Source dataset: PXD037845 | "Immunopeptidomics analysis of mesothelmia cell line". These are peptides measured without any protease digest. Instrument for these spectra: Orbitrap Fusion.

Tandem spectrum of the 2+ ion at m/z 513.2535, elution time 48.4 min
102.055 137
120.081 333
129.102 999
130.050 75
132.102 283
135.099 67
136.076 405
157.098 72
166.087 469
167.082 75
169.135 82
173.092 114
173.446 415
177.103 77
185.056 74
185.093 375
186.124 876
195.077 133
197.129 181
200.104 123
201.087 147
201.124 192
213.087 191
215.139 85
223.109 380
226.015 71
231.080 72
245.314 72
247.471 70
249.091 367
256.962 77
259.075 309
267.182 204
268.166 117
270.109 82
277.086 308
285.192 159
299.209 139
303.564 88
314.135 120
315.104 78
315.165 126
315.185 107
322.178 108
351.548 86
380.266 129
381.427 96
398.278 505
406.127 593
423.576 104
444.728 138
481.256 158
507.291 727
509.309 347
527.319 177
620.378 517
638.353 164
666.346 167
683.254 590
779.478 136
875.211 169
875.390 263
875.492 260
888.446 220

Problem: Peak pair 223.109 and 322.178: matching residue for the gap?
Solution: Observed 99.069, residue mass 99.068, matched to valine (V).

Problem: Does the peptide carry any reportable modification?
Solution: Yes, the peptide is modified: oxidation on M1.

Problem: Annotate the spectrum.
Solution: y5 at 507.29, b3 at 406.13, y6 at 620.38, internal LGKV at 398.28, y1 at 166.09, y2 at 223.11, a2 at 249.09, immonium F at 120.08, b2-H2O at 259.08, b2 at 277.09, b2-CH4SO at 213.09, internal GKV at 285.19, p-CH4SO 2+ at 481.26, internal LGK at 299.21, immonium E at 102.06, y3 at 322.18

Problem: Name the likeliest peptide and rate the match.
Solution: M[Oxidation]EELGKVGF 99%